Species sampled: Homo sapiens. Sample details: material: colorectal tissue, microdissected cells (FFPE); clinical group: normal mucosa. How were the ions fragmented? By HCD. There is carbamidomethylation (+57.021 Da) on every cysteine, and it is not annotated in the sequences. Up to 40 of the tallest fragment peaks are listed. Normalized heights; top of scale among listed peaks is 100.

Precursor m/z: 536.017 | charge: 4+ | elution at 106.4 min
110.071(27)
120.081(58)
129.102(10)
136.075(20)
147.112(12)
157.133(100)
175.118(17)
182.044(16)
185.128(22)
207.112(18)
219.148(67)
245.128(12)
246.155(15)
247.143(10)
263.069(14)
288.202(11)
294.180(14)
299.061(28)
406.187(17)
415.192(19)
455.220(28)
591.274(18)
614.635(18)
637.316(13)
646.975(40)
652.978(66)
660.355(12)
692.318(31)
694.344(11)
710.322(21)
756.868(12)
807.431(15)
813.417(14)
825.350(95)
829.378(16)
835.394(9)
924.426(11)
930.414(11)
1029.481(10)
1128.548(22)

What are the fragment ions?
110.071 is imm. H, 157.133 is a2, 175.118 is y1, 185.128 is b2, 246.155 is y2, 406.187 is y7-H2O++, 415.192 is y7++, 591.274 is y5, 614.635 is y16+++, 652.978 is y17+++, 692.318 is y6, 756.868 is y13++, 813.417 is y14++, 829.378 is y7

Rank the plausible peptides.
1) AIDSELVDRDVVHTSEEAR, 99%